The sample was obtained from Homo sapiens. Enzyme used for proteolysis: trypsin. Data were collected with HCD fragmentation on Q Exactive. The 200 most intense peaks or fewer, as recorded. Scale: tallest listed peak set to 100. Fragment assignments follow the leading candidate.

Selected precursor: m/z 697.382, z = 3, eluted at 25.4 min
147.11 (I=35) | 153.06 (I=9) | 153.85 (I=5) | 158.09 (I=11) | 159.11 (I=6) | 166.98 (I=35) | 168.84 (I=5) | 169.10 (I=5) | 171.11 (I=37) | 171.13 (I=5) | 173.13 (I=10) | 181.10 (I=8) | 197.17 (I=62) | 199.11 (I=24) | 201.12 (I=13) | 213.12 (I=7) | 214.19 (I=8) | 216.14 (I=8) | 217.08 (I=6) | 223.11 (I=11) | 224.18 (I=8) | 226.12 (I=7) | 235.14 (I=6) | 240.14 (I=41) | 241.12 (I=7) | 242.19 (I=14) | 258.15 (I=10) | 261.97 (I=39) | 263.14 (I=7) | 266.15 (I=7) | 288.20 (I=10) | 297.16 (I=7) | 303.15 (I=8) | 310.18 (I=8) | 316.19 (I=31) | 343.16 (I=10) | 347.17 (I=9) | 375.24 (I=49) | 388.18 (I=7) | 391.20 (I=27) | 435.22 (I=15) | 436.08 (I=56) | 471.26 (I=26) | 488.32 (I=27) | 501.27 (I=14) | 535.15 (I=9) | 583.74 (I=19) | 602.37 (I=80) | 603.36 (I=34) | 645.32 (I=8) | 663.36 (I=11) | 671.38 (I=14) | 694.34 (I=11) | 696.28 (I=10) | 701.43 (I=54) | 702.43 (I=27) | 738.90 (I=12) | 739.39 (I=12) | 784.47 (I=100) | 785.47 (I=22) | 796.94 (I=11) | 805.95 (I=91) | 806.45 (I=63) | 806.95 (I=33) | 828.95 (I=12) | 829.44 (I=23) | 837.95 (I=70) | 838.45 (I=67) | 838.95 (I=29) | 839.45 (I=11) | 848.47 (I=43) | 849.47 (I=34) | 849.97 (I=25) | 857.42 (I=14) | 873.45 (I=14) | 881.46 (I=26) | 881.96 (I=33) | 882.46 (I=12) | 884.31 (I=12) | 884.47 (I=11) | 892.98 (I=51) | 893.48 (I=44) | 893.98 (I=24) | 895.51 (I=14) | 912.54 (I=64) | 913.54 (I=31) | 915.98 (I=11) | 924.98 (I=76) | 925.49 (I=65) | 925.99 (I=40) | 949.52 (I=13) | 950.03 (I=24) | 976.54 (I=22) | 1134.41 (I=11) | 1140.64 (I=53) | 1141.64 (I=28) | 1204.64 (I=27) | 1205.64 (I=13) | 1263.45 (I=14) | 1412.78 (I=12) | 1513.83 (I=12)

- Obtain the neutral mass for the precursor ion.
  M = (m/z − 1.00728) × 3 = 2089.124 Da.

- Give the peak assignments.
  y2 +LR (288.20); y3 +S (375.24); y4 +I (488.32); y5 +N (602.37); y6 +V (701.43); y7 +M[Oxidation] (848.47); y8 +Q (976.54); y10 +DL (1204.64); y13^2 +GSK (738.90); y15^2 +PT (837.95); y16^2 +S (881.46); y17^2 +S (924.98); b2 +KI (242.19); b7 (671.38); b10^2 +SKD (501.27); y1-NH3 (158.09); y7-CH4SO (784.47); y8-CH4SO (912.54); y10-CH4SO (1140.64); y15-CH4SO^2 (805.95); y15-H2O^2 (828.95); y15-NH3^2 (829.44); y16-CH4SO^2 (849.47); y17-H2O^2 (915.98); b2-H2O (224.18); b17-H2O^2 (892.98); b18-H2O^2 (949.52); a2 (214.19); int(SPTG) (343.16); int(GSKD) (388.18); int(PTGSK) (471.26); y6+i (702.43); y13^2+i (739.39); y7-CH4SO+i (785.47); y15-CH4SO^2+i (806.45); y15-CH4SO^2+2i (806.95); y15^2+i (838.45); y15^2+2i (838.95); y15^2+3i (839.45); y16-CH4SO^2+i (849.97); y16^2+i (881.96); y16^2+2i (882.46); b17-H2O^2+i (893.48); b17-H2O^2+2i (893.98); y8-CH4SO+i (913.54); y17^2+i (925.49); y17^2+2i (925.99); y10-CH4SO+i (1141.64); y10+i (1205.64)

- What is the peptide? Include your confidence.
  KISSPTGSKDLQM[Oxidation]VNISLR
Conf.: confident
Competing matches: none found

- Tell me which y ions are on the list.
  y2, y3, y4, y5, y6, y7, y8, y10, y13, y15, y16 and y17.

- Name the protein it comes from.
  Prohibitin-2 (PHB2, Q99623), residues 89 to 107.